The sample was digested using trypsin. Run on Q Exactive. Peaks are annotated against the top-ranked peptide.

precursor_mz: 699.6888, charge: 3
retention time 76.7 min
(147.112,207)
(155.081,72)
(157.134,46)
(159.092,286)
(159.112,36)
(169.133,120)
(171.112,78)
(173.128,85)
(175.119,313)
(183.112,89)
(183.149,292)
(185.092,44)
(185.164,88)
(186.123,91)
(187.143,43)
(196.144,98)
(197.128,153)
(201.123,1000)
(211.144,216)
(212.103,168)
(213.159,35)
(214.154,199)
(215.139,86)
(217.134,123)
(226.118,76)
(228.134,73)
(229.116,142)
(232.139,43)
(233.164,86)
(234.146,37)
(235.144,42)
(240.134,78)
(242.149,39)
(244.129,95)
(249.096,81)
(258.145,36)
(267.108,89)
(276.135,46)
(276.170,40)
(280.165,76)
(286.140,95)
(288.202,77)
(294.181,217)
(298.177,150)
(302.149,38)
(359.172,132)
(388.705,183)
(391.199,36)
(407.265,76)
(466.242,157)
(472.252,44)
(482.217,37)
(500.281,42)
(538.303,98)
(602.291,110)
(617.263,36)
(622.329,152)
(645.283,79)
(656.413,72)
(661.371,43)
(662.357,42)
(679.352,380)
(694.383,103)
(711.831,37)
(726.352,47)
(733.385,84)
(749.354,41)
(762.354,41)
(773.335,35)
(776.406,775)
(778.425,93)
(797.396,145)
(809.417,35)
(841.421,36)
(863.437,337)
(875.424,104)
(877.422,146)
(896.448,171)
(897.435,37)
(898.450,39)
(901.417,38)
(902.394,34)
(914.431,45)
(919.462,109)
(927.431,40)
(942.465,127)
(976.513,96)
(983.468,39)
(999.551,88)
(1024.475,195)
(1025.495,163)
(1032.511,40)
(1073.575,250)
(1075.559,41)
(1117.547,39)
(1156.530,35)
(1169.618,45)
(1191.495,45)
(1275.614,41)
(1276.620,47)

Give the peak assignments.
175.119 y1
212.103 internal PGG
226.118 b2-H2O
228.134 internal GVA
232.139 y2
244.129 b2
280.165 internal PLS-H2O
298.177 internal PLS
359.172 internal PNF
388.705 y8 2+
391.199 internal GVAY
466.242 y4
602.291 b5
622.329 y6
679.352 y7
749.354 b6
776.406 y8
863.437 y9
877.422 b7
976.513 y10
1024.475 b8
1073.575 y11

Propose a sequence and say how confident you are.
KDPNFFQFPLSPGGVAYGR
Probability correct: 0.99
Also possible: nothing close

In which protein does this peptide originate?
NADH dehydrogenase [ubiquinone] 1 beta subcomplex subunit 9 (DPMN_173401, A0A9D4IHJ2), residues 19 to 37.